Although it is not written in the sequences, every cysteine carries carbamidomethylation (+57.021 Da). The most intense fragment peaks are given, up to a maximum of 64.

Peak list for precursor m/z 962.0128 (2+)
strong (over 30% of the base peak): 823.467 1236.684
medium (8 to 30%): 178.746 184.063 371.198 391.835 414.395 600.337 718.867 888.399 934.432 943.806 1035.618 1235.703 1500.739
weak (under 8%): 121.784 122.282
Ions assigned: 371.198 (y3) | 823.467 (y7) | 888.399 (b9) | 1035.618 (y9)
Likeliest peptide: DSLNGTSNVLVPEIIHSK
Confidence in the match: tentative
Could also be: none found

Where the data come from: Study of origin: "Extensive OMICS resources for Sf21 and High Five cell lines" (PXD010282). Species in the dataset: Spodoptera frugiperda and Trichoplusia ni. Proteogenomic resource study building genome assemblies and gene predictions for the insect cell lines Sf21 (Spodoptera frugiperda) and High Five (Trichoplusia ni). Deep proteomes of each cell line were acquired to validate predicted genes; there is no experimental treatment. Recorded for this sample: strain: High Five; material: cells; extract: tryptic peptides, high pH reversed-phase prefractionated; method: MaxQuant Andromeda peak list, HCD FTMS. Cleaved with trypsin. The software merged each recognised isotope cluster into one peak at charge 1.